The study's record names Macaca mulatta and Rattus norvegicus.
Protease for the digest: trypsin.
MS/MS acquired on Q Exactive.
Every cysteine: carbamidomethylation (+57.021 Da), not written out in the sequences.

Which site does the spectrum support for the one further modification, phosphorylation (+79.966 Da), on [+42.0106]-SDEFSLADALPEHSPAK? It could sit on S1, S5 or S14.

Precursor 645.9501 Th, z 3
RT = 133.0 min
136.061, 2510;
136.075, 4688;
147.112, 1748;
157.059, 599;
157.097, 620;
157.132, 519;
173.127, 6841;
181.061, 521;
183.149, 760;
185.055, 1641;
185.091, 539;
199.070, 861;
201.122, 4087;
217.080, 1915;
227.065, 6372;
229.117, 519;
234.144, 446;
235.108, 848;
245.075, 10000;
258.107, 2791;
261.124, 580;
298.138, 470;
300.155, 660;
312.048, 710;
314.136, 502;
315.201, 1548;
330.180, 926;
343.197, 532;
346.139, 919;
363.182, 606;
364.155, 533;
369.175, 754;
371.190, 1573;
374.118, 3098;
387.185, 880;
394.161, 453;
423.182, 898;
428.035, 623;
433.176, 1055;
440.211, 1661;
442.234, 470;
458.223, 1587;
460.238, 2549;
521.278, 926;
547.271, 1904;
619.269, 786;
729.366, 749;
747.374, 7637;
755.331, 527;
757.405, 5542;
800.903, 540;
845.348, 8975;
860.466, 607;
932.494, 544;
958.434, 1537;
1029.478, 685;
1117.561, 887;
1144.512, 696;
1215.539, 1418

With the modification at S14, the peptide reads [+42.0106]-SDEFSLADALPEHS[+79.9663]PAK. The evidence from y7+ at 845.348, y8+ at 958.434 and y11+ at 1215.539 fits S14 and not S5. Ion(s) b2+ at 245.075, b3+ at 374.118 and y7+ at 845.348: match for S14, no match for S1.

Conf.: confident
Annotated peaks:
| m/z | ion |
|---|---|
| 147.112 | y1+ |
| 201.122 | y2-NH3+ |
| 217.080 | a2+ |
| 227.065 | b2-H2O+ |
| 235.108 | internal FS |
| 245.075 | b2+ |
| 258.107 | internal ADA |
| 300.155 | internal LAD |
| 315.201 | y3+ |
| 371.190 | internal LADA |
| 374.118 | b3+ |
| 387.185 | internal SLAD |
| 423.182 | y7++ |
| 521.278 | y5-H3PO4+ |
| 619.269 | y5+ |
| 747.374 | y7-H3PO4+ |
| 845.348 | y7+ |
| 860.466 | y8-H3PO4+ |
| 958.434 | y8+ |
| 1029.478 | y9+ |
| 1117.561 | y11-H3PO4+ |
| 1144.512 | y10+ |
| 1215.539 | y11+ |